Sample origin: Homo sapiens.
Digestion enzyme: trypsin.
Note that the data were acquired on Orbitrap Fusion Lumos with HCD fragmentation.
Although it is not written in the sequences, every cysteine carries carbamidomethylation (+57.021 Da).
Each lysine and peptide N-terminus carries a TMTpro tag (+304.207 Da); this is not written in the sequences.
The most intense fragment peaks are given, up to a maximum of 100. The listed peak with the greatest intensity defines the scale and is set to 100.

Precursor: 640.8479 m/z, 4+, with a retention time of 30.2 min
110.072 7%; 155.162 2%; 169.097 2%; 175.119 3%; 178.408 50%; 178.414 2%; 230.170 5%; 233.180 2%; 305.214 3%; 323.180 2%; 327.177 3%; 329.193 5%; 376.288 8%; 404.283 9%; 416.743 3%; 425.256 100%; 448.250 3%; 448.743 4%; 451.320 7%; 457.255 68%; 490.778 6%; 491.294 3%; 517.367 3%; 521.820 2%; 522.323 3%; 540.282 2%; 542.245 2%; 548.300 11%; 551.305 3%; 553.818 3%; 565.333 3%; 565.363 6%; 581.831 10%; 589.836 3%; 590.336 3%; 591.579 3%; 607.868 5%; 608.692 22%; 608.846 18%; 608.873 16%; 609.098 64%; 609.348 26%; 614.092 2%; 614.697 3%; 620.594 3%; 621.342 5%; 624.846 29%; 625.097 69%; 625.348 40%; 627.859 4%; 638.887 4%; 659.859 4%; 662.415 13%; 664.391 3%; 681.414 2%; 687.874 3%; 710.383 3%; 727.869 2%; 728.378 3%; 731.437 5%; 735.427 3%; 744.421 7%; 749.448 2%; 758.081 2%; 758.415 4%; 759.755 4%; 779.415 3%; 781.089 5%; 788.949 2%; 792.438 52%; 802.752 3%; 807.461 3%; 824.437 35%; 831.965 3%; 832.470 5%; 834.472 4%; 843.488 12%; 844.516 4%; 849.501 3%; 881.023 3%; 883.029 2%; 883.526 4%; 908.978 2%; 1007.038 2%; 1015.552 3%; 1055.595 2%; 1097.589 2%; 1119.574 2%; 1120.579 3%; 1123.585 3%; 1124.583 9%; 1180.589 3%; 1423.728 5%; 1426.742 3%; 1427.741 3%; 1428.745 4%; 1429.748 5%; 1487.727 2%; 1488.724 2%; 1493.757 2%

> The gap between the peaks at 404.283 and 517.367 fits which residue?
A gap of 113.084 fits leucine or isoleucine (L/I), residue mass 113.084.

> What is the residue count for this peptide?
20 amino acid residues.

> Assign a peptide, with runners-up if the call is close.
VLM[Oxidation]ATNRPDTLDPALM[Oxidation]RPGR
Match probability: 0.99
Not ruled out: none

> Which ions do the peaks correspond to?
y1+ (175.119); y3+ (329.193); y8++ (457.255); y13++ (727.869); b1+ (404.283); b2+ (517.367); b7++ (553.818); b9++ (659.859); b10++ (710.383); b12++ (824.437); y6-CH4SO+ (681.414); y8-CH4SO+ (849.501); y8-CH4SO++ (425.256); y8-NH3++ (448.743); y10-NH3+ (1124.583); b11-NH3++ (758.415); a1+ (376.288); prec-CH4SO++++ (624.846); whole tag (305.214); prec-CH4SO++++ iso1 (625.097); prec-CH4SO++++ iso2 (625.348)